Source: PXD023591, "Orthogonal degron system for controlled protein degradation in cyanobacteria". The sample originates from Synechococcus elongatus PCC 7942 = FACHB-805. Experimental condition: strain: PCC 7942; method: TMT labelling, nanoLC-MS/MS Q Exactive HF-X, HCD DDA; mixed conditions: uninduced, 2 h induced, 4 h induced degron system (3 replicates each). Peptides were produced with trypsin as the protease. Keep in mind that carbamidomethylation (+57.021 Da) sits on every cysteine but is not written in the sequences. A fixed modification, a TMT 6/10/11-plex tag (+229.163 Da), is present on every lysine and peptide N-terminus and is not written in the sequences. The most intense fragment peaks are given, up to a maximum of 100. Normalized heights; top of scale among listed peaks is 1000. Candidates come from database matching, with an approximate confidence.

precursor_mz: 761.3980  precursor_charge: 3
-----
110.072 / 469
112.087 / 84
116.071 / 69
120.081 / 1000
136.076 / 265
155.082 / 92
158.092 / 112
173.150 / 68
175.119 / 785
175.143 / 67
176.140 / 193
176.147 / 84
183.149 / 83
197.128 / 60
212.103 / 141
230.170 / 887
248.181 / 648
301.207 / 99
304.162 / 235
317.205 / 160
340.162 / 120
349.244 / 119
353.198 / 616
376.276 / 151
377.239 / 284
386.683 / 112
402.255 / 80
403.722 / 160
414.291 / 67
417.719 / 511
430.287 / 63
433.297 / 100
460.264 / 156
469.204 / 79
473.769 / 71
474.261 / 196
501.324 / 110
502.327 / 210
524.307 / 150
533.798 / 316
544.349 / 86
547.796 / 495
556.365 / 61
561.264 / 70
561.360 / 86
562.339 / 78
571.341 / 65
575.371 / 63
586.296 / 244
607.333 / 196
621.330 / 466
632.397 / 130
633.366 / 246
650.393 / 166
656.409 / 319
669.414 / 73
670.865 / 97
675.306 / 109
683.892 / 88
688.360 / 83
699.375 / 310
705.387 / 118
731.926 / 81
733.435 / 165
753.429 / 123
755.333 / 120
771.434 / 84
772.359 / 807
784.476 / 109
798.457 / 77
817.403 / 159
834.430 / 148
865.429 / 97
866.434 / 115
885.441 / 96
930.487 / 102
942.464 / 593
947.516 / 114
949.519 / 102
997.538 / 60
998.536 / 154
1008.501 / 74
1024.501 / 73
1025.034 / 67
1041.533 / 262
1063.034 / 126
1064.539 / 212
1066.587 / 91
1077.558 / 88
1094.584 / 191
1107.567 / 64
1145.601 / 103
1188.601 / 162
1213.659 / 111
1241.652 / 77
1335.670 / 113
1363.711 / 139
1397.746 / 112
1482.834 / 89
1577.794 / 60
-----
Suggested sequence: GRFDEIFFVGLPNQEER
Posterior probability: 0.99
Elemental formula: C101[13C]4H157N26[15N]O30
Calculated mass: 2281.1694 Da
Share of listed intensity explained: 56%
Bond coverage: 12 of 16
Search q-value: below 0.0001
From protein: Uncharacterized AAA domain-containing protein ycf46 (Synpcc7942_1620, Q31MR9)
Species: Synechococcus elongatus
Measured neutral mass: 2281.172 Da
Order taken from the database: G1-D4, Q14-E15
Explained peaks: y1 175.119 | y2 304.162 | y4 561.264 | y5 675.306 | y6 772.359 | y6^2 386.683 | y7 885.441 | y8 942.464 | y9 1041.533 | y10 1188.601 | y11 1335.670 | y13 1577.794 | b4 705.387 | b4^2 353.198 | b5 834.430 | b5^2 417.719 | b6 947.516 | b6^2 474.261 | b7 1094.584 | b7^2 547.796 | b8 1241.652 | b8^2 621.330 | b9^2 670.865 | b10 1397.746 | b10^2 699.375 | y1-17 158.092 | y6-17 755.333 | y9-17 1024.501 | y10-17^2 586.296 | b4-17 688.360 | b5-17 817.403 | b6-17 930.487 | b7-17 1077.558 | a7 1066.587 | a8 1213.659 | internal PN 212.103 | internal PNQ 340.162 | internal PNQE 469.204 | immonium R-17 112.087 | immonium F 120.081 | cleaved tag 230.170